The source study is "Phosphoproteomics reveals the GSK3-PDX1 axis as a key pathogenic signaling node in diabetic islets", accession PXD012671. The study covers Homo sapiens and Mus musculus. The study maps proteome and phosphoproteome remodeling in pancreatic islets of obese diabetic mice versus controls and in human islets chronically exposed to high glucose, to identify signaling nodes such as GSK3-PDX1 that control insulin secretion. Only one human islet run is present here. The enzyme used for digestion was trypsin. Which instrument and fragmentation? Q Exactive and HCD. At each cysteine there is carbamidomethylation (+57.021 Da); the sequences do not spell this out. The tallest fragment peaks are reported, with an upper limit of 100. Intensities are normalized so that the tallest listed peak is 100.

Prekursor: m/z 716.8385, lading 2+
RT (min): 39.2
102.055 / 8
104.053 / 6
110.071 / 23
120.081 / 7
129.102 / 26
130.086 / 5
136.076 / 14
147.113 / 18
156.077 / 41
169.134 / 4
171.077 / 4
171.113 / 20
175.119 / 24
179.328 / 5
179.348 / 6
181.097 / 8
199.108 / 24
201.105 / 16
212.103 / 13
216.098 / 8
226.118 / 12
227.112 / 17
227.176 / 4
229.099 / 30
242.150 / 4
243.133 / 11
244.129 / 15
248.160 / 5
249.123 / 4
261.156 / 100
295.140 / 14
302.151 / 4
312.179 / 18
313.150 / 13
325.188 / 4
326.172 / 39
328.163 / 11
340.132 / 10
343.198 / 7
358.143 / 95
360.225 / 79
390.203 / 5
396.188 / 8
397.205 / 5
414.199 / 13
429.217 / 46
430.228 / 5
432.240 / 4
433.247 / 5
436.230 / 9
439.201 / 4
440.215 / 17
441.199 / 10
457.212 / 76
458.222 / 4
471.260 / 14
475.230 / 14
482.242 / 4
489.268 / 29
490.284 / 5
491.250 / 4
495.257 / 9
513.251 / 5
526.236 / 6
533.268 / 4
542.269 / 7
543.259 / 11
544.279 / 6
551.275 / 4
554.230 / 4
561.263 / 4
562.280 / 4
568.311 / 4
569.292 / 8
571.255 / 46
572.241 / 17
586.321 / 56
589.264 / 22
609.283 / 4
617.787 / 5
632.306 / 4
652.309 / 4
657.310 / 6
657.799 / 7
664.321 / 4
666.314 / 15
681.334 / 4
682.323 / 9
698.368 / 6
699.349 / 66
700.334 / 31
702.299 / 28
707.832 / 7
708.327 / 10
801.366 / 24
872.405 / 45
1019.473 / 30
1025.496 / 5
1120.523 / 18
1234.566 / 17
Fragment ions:
m/z 175.119: y1
m/z 312.179: y2
m/z 542.269: y4
m/z 702.299: y5
m/z 801.366: y6
m/z 872.405: y7
m/z 1019.473: y8
m/z 1120.523: y9
m/z 1234.566: y10
m/z 617.787: y10^2
m/z 666.314: y11^2
m/z 199.108: b2
m/z 313.150: b3
m/z 414.199: b4
m/z 561.263: b5
m/z 632.306: b6
m/z 657.310: y11-H2O^2
m/z 657.799: y11-NH3^2
m/z 181.097: b2-H2O
m/z 295.140: b3-H2O
m/z 396.188: b4-H2O
m/z 543.259: b5-H2O
m/z 171.113: a2
m/z 707.832: precursor-H2O^2
m/z 708.327: precursor-NH3^2
m/z 102.055: imm E
m/z 110.071: imm H
m/z 120.081: imm F
Call: TPNTFAVCTEHR
Probability: 99%
Close rivals: n/a
Monoisotopic mass: 1431.6565 Da
Error: +4.1 ppm
Bond coverage: 10 of 11
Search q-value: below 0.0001
Precursor neutral mass: 1431.662 Da
Residues whose order the peaks leave open: T9-E10